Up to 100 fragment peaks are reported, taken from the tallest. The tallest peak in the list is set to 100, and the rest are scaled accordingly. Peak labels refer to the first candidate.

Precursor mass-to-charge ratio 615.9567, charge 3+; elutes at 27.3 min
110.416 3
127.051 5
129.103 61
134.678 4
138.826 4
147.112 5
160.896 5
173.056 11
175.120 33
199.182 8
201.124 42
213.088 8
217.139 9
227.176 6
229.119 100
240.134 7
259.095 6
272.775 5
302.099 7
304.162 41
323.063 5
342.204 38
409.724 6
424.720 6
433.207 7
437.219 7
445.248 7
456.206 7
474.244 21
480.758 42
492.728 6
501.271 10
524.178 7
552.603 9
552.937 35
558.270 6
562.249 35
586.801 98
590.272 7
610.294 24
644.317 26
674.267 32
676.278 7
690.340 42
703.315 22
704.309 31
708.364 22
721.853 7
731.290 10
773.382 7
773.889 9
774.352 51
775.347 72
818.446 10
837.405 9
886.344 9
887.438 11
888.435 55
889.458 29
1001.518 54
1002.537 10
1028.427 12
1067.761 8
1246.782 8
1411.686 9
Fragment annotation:
175.120 y1
304.162 y2
433.207 y3
562.249 y4
690.340 y5
818.446 y6
409.724 y6 2+
445.248 y7 2+
480.758 y8 2+
586.801 y10 2+
644.317 y11 2+
708.364 y12 2+
837.405 y14 2+
173.056 b2
302.099 b3
674.267 b6
886.344 b8
1028.427 b10
First choice: GDEEKDPDAAKKEEER
ID confidence: 99%
Molecular formula: C74H120N22O33
Calculated monoisotopic mass: 1844.8388 Da
Matched intensity: 34%
Bonds covered: 13 of 15
Organism: Homo sapiens
Neutral mass: 1844.848 Da
Residues the ladder does not order: G1-D2, P7-D8

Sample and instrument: Sampled organism(s): Homo sapiens. Tandem mass spectra were obtained by HCD.